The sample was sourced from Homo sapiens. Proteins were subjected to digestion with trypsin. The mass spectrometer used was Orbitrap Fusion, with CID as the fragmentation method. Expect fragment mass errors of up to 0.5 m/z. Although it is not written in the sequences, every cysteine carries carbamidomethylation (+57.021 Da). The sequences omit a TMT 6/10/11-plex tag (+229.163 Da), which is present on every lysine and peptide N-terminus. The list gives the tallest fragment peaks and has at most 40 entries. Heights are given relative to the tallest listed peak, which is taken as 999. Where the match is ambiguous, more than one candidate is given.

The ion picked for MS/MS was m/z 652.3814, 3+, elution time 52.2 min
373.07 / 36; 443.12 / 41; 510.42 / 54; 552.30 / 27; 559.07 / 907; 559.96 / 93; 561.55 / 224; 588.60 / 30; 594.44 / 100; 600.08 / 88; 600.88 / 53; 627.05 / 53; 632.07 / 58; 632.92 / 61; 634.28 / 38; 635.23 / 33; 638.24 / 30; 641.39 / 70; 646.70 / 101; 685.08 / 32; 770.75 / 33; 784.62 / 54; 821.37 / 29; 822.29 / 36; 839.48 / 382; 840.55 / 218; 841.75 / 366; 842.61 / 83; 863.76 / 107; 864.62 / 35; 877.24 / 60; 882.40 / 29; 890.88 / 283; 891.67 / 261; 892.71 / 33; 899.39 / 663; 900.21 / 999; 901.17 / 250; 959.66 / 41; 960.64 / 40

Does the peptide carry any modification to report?
No, none.

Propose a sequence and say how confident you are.
1) KKGDSNSYNVR (prob. 99%)

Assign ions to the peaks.
| m/z | ion |
|---|---|
| 559.07 | b(4)^2 |
| 561.55 | b(9)^3 |
| 638.24 | y(5) |
| 646.70 | precursor-H2O^3 |
| 685.08 | y(10)^2 |
| 784.62 | b(8)^2 |
| 839.48 | y(7) |
| 840.55 | y(7)+i |
| 841.75 | b(9)^2 |
| 890.88 | b(10)^2 |

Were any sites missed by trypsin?
The sequence shows 2: after K1 and K2.

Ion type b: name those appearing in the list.
b4, b8, b9 and b10.

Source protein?
Ephrin type-A receptor 2 (EPHA2, P29317), residues 475 to 485.

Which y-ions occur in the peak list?
y5, y7 and y10.